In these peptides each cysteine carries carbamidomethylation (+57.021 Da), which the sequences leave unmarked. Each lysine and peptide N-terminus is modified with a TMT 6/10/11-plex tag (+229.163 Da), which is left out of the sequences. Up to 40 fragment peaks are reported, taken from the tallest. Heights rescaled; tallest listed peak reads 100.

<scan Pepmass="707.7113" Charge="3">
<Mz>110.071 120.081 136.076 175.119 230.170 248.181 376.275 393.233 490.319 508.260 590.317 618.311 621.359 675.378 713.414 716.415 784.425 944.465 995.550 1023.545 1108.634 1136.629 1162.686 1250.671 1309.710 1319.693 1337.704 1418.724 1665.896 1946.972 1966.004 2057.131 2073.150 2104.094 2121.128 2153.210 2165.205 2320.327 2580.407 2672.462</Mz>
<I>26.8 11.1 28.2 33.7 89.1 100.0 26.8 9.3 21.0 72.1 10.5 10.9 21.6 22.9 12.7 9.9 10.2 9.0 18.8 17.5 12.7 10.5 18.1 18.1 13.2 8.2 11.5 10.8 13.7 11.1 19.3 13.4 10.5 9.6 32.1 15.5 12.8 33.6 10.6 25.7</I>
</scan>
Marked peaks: 376.275 [y1 +K], 490.319 [y2 +N], 621.359 [y3 +M], 784.425 [y4 +Y], 713.414 [b4], 1023.545 [b6 +FY], 1136.629 [b7 +L], 1250.671 [b8 +N], 1337.704 [b9 +S], 1319.693 [b9-18], 995.550 [a6], 1108.634 [a7], 1309.710 [a9], 2121.128 [prec], 120.081 [F immonium], 136.076 [Y immonium], 230.170 [intact tag]
Match: TRPEFYLNSYMNK
Confidence: 99%
PTMs: only the fixed ones; Elemental formula: C91[13C]8H151N21[15N]2O26S; Mass error: -0.5 ppm; Matched intensity: 42%; Cleavages seen: 8 of 12; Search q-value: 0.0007; Protein match: Collagen alpha-3(VI) chain (COL6A3, P12111); Residues: 1076-1088; Species: Homo sapiens; Neutral mass: 2120.112 Da

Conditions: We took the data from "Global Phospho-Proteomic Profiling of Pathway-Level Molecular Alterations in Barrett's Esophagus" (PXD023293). The sample comes from Homo sapiens. Cleavage enzyme: trypsin. Acquisition instrument: Q Exactive HF-X. Fragments with a clear isotope pattern were recalculated as singly charged ions.